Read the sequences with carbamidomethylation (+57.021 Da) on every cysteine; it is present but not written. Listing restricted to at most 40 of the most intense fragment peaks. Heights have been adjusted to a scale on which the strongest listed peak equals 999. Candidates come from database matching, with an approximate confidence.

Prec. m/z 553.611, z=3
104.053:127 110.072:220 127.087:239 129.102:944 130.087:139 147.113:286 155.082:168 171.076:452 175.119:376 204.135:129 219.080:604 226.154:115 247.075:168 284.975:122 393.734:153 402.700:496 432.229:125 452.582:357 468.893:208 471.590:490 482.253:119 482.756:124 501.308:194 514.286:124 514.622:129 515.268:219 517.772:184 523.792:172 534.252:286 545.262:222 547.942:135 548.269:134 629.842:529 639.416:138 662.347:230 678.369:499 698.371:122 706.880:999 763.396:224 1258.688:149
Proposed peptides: {"DMGPPKENKKETER": "90%"}
Modified residues: none
Formula: C68H115N21O25S
Monoisotopic mass: 1657.8094 Da
Bonds covered: 7 of 13
Protein: Microtubule-associated protein 4 (MAP4, P27816)
Residues: 369-382
Protein's organism: Homo sapiens
Neutral mass: 1657.811 Da
Matched peaks:
175.119  y(1)
534.252  y(4)
662.347  y(5)
1258.688  y(10)
629.842  y(10)(2+)
678.369  y(11)(2+)
452.582  y(11)(3+)
706.880  y(12)(2+)
471.590  y(12)(3+)
515.268  y(13)(3+)
247.075  b(2)
698.371  y(12)-17(2+)
763.396  y(13)-18(2+)
219.080  a(2)
547.942  p-17(3+)
127.087  int. GP-28
155.082  int. GP
226.154  int. PK
104.053  imm. M

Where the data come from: Derived from Homo sapiens. Sample conditions: strain: HCC1937; material: cells; extract: HLA class I bound peptides (immunoprecipitation); method: Q Exactive. Spectra were acquired by HCD fragmentation.